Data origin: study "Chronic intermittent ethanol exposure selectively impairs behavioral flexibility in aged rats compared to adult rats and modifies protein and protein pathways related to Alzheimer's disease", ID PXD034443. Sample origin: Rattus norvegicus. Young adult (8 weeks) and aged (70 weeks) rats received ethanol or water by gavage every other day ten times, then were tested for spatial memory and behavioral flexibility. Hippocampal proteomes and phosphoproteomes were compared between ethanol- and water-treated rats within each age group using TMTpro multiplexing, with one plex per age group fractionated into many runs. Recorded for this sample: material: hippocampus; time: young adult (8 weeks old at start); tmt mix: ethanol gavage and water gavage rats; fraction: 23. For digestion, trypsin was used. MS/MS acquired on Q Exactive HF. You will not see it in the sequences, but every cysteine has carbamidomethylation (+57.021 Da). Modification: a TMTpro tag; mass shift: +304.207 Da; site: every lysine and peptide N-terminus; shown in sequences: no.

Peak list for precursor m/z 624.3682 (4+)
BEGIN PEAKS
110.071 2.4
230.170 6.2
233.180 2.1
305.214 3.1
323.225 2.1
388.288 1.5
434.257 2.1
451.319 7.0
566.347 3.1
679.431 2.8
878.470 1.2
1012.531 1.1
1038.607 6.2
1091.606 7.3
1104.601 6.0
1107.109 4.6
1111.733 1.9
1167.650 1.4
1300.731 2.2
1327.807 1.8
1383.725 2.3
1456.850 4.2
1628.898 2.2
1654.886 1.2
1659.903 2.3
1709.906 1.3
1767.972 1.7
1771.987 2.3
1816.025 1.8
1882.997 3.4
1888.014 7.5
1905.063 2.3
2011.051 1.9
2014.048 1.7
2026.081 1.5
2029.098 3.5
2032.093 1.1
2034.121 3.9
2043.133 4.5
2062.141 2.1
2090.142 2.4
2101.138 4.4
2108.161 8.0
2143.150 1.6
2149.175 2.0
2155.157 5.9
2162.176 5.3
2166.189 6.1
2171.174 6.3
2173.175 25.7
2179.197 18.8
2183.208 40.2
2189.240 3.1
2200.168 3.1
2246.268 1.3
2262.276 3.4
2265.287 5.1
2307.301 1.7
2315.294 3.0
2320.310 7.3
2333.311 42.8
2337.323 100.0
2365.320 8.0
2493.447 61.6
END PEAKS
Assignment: EKGDESEKLDK
P(correct): 90%
Mods: only the fixed ones
Formula: C84[13C]28H188N18[15N]8O35
Calculated mass: 2493.4433 Da
Mass error: +0.2 ppm
Bonds covered: 8 of 10
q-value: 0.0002
Protein match: Arf-GAP with coiled-coil, ANK repeat and PH domain-containing protein 2 (Acap2, Q5FVC7)
Species: Rattus norvegicus
Measured neutral mass: 2493.444 Da
Order not fixed by the main ion series: G3-D4, S6-E7
Fragment matches: 451.319 (y1), 566.347 (y2), 679.431 (y3), 1111.733 (y4), 1327.807 (y6), 1456.850 (y7), 1628.898 (y9), 434.257 (b1), 1038.607 (b4), 1167.650 (b5), 1383.725 (b7), 1816.025 (b8), 305.214 (whole tag)